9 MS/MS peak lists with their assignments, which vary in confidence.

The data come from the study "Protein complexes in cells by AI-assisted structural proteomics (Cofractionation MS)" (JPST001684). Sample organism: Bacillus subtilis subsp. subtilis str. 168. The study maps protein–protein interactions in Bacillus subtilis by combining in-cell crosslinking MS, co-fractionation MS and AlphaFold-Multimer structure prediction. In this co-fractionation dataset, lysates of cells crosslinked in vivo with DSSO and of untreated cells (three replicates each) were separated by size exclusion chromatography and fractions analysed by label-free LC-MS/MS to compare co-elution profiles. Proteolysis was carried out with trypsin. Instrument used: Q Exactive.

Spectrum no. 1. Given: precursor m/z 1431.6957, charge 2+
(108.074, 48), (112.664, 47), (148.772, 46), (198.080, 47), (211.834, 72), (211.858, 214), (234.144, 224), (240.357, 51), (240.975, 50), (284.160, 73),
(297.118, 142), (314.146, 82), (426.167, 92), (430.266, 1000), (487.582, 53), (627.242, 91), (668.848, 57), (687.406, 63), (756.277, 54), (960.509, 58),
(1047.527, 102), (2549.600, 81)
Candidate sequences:
1) QGQENSEVTVDDIAMVVSSWTGVPVSK	low
Measured neutral mass: 2861.377 Da
Peaks accounted for: 234.144 [y2]; 430.266 [y4]; 687.406 [y7]; 960.509 [y9]; 1047.527 [y10]; 314.146 [b3]; 297.118 [b3-NH3]; 426.167 [b4-NH3]; 627.242 [b6-NH3]; 756.277 [b7-NH3]; 284.160 [int(PVS)]

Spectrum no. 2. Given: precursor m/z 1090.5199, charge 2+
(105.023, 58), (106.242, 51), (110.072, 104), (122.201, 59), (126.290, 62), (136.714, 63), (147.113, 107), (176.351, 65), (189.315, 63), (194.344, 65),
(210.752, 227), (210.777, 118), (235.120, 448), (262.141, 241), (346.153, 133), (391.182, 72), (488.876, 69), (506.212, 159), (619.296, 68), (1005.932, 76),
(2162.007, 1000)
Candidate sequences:
1) HPETGEVLVNENELIDEDK	fairly high
Precursor mass error: -1.3 ppm
From protein: DNA-directed RNA polymerase subunit beta' (rpoC, P37871)
Protein positions: 854-872
Measured neutral mass: 2179.025 Da
Peaks accounted for: 147.113 [y1]; 262.141 [y2]; 391.182 [y3]; 506.212 [y4]; 619.296 [y5]; 235.120 [b2]; 346.153 [b3-H2O]; 110.072 [immonium H]

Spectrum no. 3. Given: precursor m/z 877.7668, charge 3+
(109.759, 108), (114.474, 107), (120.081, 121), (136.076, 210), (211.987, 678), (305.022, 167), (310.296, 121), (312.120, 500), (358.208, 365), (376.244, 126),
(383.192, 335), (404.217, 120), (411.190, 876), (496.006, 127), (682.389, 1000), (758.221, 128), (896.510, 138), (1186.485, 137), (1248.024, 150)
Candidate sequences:
1) (-17.03)-QAEVINYYDEESPTITIPLNPNK	low
Measured neutral mass: 2630.279 Da
Peaks accounted for: 358.208 [y3]; 682.389 [y6]; 896.510 [y8]; 312.120 [b3]; 411.190 [b4]; 383.192 [a4]; 136.076 [immonium Y]

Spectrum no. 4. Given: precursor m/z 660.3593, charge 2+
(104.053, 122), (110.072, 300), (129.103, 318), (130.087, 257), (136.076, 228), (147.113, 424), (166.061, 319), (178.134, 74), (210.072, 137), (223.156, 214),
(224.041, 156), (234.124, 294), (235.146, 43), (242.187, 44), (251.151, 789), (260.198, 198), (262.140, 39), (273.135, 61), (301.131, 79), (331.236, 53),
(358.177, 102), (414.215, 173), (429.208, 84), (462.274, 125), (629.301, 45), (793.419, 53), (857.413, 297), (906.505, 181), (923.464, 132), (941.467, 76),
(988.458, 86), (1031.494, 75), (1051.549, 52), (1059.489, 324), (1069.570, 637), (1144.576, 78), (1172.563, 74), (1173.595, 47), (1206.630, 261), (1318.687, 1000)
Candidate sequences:
1) LHYIIRDFDK	high
Precursor mass error: +0.5 ppm
From protein: Peptidase T (pepT, P55179)
Protein positions: 278-287
Measured neutral mass: 1318.704 Da
Peaks accounted for: 147.113 [y1]; 262.140 [y2]; 793.419 [y6]; 906.505 [y7]; 1069.570 [y8]; 1206.630 [y9]; 251.151 [b2]; 414.215 [b3]; 129.103 [y1-H2O]; 130.087 [y1-NH3]; 1051.549 [y8-H2O]; 223.156 [a2]; 273.135 [int(HY-CO)]; 301.131 [int(HY)]; 110.072 [immonium H]; 136.076 [immonium Y]

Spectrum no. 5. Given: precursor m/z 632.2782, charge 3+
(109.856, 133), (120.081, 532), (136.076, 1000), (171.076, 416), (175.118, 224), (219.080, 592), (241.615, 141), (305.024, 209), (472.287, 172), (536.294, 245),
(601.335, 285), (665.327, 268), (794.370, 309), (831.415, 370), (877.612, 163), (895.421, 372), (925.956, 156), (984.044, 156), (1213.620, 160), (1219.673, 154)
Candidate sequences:
1) DMQDSFYITEETLM(+15.99)R	fairly high
Precursor mass error: +0.2 ppm
From protein: Phenylalanine--tRNA ligase alpha subunit (pheS, P17921)
Protein positions: 154-168
Measured neutral mass: 1893.813 Da
Peaks accounted for: 175.118 [y1]; 536.294 [y4]; 665.327 [y5]; 794.370 [y6]; 895.421 [y7]; 472.287 [y4-CH4SO]; 831.415 [y7-CH4SO]; 219.080 [a2]; 120.081 [immonium F]; 136.076 [immonium Y]

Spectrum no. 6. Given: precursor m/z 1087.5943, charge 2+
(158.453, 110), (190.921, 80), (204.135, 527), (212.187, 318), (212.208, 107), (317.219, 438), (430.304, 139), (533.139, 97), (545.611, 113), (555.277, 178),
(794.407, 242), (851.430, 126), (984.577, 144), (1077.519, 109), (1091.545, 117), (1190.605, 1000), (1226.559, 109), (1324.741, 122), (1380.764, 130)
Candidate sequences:
1) VAVTGQTHGPELPQSIELIGK	fairly high
Precursor mass error: -0.1 ppm
From protein: Glutamate--tRNA ligase (gltX, P22250)
Protein positions: 453-473
Measured neutral mass: 2173.174 Da
Peaks accounted for: 204.135 [y2]; 317.219 [y3]; 430.304 [y4]; 984.577 [y9]; 1380.764 [y13]; 794.407 [b8]; 851.430 [b9]; 1077.519 [b11]; 1190.605 [b12]; 555.277 [int(PQSIE)]

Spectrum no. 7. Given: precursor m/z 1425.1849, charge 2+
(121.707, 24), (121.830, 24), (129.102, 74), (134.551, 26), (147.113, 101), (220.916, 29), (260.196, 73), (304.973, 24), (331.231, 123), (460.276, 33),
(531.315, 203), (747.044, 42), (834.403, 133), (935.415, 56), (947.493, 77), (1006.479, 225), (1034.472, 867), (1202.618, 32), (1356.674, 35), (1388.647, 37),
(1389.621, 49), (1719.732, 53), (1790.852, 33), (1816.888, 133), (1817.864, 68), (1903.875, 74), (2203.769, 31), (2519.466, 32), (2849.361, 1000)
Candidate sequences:
1) RGEFMNEAVPAGEGAMAAILGMDAEALK	fairly high
Precursor mass error: -0.2 ppm
From protein: Malonyl CoA-acyl carrier protein transacylase (fabD, P71019)
Protein positions: 116-143
Measured neutral mass: 2848.355 Da
Peaks accounted for: 147.113 [y1]; 260.196 [y2]; 331.231 [y3]; 460.276 [y4]; 531.315 [y5]; 834.403 [y8]; 947.493 [y9]; 935.415 [b8]; 1034.472 [b9]; 129.102 [y1-H2O]; 1006.479 [a9]; 2849.361 [prec]

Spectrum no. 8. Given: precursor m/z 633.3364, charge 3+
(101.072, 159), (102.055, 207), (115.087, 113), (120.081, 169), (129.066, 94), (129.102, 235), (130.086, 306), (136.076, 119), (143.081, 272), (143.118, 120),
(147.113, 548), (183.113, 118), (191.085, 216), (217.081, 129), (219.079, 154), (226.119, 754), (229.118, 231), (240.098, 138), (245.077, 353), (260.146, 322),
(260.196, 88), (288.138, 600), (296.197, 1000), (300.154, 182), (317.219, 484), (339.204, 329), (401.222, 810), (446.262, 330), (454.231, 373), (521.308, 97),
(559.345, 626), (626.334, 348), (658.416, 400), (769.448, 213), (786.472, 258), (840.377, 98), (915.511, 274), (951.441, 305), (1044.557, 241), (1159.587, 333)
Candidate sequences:
1) LC[+71.0371]IPQIDEEQVLEGLK	fairly high
From protein: Branched-chain-amino-acid aminotransferase 2 (ilvK, P39576)
Protein positions: 103-118
Measured neutral mass: 1896.987 Da
Peaks accounted for: 147.113 [y1]; 260.196 [y2]; 317.219 [y3]; 446.262 [y4]; 559.345 [y5]; 658.416 [y6]; 786.472 [y7]; 915.511 [y8]; 1044.557 [y9]; 1159.587 [y10]; 288.138 [b2]; 401.222 [b3]; 626.334 [b5]; 129.102 [y1-H2O]; 130.086 [y1-NH3]; 769.448 [y7-NH3]; 260.146 [a2]; 217.081 [int(DE-CO)]; 226.119 [int(PQ)]; 229.118 [int(ID)]; 245.077 [int(DE)]; 300.154 [int(LEG)]; 339.204 [int(IPQ)]; 454.231 [int(PQID)]; 101.072 [immonium Q]; 102.055 [immonium E]

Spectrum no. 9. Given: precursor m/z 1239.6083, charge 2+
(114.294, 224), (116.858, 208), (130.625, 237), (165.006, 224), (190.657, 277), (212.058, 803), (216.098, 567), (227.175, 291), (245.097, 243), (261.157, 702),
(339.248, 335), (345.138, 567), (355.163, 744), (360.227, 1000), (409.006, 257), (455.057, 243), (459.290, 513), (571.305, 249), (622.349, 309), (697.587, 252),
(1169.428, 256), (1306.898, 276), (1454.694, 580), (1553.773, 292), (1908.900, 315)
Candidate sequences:
1) LLTNEPEQVSDEEQLMYVVNK	fairly high
Precursor mass error: +1.0 ppm
From protein: ATP-dependent helicase/deoxyribonuclease subunit B (addB, P23477)
Protein positions: 699-719
Measured neutral mass: 2477.202 Da
Peaks accounted for: 261.157 [y2]; 360.227 [y3]; 459.290 [y4]; 622.349 [y5]; 1454.694 [y12]; 1553.773 [y13]; 227.175 [b2]; 571.305 [b5]; 345.138 [int(TNE)]; 355.163 [int(PEQ)]